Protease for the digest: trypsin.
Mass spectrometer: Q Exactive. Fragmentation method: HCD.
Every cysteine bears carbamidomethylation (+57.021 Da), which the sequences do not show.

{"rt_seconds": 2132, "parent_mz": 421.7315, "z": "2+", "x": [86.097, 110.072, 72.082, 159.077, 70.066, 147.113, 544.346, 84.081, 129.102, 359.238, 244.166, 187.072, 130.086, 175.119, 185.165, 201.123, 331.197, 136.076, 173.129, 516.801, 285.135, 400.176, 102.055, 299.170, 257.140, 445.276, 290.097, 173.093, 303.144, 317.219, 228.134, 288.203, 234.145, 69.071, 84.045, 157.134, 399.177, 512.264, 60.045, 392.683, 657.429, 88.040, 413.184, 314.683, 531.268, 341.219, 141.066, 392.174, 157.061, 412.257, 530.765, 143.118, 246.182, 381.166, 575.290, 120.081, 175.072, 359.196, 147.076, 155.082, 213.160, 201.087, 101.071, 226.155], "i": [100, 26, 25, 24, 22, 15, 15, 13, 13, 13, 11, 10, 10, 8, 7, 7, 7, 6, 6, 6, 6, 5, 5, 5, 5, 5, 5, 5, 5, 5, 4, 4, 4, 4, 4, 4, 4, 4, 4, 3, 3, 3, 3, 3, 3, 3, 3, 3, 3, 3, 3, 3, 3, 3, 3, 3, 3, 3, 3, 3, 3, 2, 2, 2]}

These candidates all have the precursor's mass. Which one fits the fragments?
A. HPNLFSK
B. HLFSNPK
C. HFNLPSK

Option C, HFNLPSK.

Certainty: high
Annotation: y(1) 147.113 | y(2) 234.145 | y(3) 331.197 | b(2) 285.135 | b(3) 399.177 | b(4) 512.264 | y(1)-H2O 129.102 | y(1)-NH3 130.086 | b(3)-H2O 381.166 | a(2) 257.140 | int. NL 228.134 | Imm-S 60.045 | Imm-P 70.066 | Imm-K-NH3 84.081 | Imm-L/I 86.097 | Imm-H 110.072 | Imm-F 120.081
Another precursor seems to contribute: DAIVQAVK, charge 2, m/z 422.25; its peaks: b(2) 187.072 | y(2) 246.182 | y(3) 317.219 | y(4) 445.276 | y(5) 544.346 | y(6) 657.429